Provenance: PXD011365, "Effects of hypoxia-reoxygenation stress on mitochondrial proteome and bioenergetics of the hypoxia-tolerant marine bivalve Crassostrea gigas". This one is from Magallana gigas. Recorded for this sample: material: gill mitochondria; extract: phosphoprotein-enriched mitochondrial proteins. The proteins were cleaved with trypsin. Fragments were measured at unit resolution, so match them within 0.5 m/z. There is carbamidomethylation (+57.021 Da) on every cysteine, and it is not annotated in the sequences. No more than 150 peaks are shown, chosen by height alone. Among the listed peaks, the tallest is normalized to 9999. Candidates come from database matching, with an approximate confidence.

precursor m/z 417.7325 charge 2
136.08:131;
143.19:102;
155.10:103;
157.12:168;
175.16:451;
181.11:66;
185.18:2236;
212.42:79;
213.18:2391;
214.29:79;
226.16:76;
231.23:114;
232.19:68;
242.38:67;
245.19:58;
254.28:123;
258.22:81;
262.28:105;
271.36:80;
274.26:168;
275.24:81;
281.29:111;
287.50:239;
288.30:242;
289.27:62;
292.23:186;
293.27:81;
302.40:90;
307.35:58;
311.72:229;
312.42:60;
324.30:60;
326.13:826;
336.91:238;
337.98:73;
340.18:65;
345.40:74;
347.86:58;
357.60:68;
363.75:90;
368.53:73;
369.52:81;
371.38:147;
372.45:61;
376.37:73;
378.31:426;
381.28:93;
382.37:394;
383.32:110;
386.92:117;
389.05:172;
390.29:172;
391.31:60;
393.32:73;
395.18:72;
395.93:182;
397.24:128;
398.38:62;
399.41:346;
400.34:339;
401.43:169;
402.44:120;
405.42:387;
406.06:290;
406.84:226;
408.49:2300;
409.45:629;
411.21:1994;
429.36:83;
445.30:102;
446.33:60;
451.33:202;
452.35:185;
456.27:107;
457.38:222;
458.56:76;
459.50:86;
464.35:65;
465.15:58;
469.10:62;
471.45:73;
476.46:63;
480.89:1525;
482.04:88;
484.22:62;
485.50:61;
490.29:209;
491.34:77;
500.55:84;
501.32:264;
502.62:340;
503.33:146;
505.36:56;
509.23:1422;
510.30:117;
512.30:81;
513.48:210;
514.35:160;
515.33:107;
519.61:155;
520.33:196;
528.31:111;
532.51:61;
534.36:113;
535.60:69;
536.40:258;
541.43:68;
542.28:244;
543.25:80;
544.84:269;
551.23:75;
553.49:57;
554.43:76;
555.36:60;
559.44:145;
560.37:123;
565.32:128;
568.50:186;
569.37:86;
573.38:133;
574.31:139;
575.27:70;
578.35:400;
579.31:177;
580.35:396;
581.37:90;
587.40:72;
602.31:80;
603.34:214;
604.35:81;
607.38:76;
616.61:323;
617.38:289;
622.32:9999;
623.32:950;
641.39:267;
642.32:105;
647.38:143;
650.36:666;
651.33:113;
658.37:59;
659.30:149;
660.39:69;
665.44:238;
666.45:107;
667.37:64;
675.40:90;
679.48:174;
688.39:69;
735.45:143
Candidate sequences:
1. VILMACK (0.98)
Modifications: only the fixed ones
Molecular formula: C36H67N9O9S2
Mass error: +0.2 ppm
Backbone bonds with an ion: 3 of 6
Measured neutral mass: 833.450 Da
Stretches of unproven order: V1-I2, A5-K7
Labelled peaks: 378.31 y3+, 509.23 y4+, 622.32 y5+, 311.72 y5++, 213.18 b2+, 326.13 b3+, 457.38 b4+, 185.18 a2+, 408.49 parent-H2O++, 458.56 b4+ isotope, 623.32 y5+ isotope